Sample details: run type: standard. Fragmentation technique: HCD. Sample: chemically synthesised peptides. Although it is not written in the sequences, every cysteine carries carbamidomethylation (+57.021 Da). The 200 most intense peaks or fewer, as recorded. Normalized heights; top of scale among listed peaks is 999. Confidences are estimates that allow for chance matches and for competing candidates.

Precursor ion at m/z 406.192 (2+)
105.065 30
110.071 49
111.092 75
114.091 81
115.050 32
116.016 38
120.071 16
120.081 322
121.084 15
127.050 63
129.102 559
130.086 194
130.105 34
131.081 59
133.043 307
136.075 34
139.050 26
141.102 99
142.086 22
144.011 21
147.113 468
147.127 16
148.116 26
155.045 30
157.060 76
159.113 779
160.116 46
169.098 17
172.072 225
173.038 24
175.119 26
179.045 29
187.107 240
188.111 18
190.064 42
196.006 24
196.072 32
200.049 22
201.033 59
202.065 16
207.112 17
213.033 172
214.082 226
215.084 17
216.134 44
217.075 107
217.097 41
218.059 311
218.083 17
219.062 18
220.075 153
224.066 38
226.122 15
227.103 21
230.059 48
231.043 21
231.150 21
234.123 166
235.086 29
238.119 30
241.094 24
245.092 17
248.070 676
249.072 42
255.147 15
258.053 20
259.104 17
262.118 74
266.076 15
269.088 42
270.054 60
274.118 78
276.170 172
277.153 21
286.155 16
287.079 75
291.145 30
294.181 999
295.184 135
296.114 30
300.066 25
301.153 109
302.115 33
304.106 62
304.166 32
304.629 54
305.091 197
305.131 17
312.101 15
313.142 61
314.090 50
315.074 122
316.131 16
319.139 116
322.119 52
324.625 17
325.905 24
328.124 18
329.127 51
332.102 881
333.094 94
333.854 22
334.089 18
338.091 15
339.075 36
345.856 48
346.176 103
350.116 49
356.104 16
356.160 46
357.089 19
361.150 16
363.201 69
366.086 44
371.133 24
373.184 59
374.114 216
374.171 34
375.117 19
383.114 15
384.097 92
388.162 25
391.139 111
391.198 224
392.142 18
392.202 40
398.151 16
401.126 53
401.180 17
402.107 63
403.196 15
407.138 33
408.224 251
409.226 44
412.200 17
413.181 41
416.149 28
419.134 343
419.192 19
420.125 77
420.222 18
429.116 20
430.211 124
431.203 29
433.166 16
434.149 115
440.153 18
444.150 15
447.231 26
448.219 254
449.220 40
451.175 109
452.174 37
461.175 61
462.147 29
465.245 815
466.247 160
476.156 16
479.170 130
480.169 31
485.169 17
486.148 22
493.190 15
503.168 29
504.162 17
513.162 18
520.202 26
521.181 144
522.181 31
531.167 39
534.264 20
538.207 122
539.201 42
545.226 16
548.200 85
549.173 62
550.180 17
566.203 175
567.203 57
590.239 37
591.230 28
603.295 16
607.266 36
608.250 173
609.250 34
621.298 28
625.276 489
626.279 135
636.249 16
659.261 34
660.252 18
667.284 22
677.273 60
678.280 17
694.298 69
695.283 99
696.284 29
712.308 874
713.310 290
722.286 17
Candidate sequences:
  VSCGNFK	99%
PTMs: only the fixed ones
Formula: C34H54N10O11S
Monoisotopic mass: 810.3694 Da
Bonds covered: 6 of 6
Order not fixed by the main ion series: none
Explained peaks:
- y2, 294.181
- internal-CGN, 332.102
- y6, 712.308
- y4, 465.245
- a2, 159.113
- internal-SC, 248.070
- y1-H2O, 129.102
- y5, 625.276
- y1, 147.113
- internal-SCGN, 419.134
- immonium F, 120.081
- internal-CG, 218.059
- immonium C(cam), 133.043
- y6 isotope, 713.310
- y4-NH3, 448.219
- y3, 408.224
- b2, 187.107
- internal-GN, 172.072
- y3-NH3, 391.198
- internal-SCG, 305.091
- y1-NH3, 130.086
- y5-NH3, 608.250
- y2-H2O, 276.170
- internal-NF-CO, 234.123
- y4 isotope, 466.247
- internal-SC-CO, 220.075
- y2 isotope, 295.184
- y5 isotope, 626.279
- internal-CGNF, 479.170
- a3, 319.139
- y6-NH3, 695.283
- internal-SCG-H2O, 287.079
- internal-NF, 262.118
- y6-H2O, 694.298
- y5++, 313.142
- y5-NH3++, 304.629
- b3-H2O, 329.127
- internal-SC-H2O, 230.059
- a2 isotope, 160.116
- y3 isotope, 409.226
- internal-CG-CO, 190.064
- internal-SC isotope, 249.072
- y3-NH3 isotope, 392.202
- y4-NH3 isotope, 449.220
- y5-NH3 isotope, 609.250
- y1-H2O isotope, 130.105
- y6-NH3 isotope, 696.284
- y4-H2O, 447.231
- y1 isotope, 148.116
- y2-NH3, 277.153
- internal-CG isotope, 219.062
- b2 isotope, 188.111
- y5-NH3++ isotope, 305.131
- b2-H2O, 169.098
- immonium F isotope, 121.084